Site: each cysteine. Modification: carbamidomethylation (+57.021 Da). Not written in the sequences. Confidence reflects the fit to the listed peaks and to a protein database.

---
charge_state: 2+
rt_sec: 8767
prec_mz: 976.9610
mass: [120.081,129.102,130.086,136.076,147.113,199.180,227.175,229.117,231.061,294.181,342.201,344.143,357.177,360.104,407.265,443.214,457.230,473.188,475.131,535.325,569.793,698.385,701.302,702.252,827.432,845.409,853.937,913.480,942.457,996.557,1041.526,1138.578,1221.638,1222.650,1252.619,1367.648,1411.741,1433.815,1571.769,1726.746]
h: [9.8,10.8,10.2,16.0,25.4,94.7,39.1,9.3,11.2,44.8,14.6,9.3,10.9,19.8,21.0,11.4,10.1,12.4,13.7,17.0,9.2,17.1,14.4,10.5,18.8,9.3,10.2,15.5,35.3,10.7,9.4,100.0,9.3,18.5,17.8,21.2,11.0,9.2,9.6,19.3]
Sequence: IIDDEDNPVDEYQIFK
Certainty: 0.99
Mods: none | Precursor error: +1.2 ppm | Cleavages seen: 14 of 15 | Neutral mass: 1951.907 Da | Residues the ladder does not order: none
Peak identities: 1138.578 [y9], 199.180 [a2], 294.181 [y2], 227.175 [b2], 942.457 [y7], 147.113 [y1], 1367.648 [y11], 407.265 [y3], 360.104 [int(DDE)], 1726.746 [y14], 827.432 [y6], 1252.619 [y10], 698.385 [y5], 535.325 [y4], 136.076 [imm(Y)], 342.201 [b3], 701.302 [b6], 475.131 [int(DDED)], 473.188 [int(IDDE)], 231.061 [int(DD)], 129.102 [y1-18], 130.086 [y1-17], 457.230 [b4], 120.081 [imm(F)], 1041.526 [y8], 344.143 [int(IDD)], 229.117 [int(ID)], 569.793 [y9^2+]

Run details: Species sampled: Homo sapiens. Fragmentation used: HCD.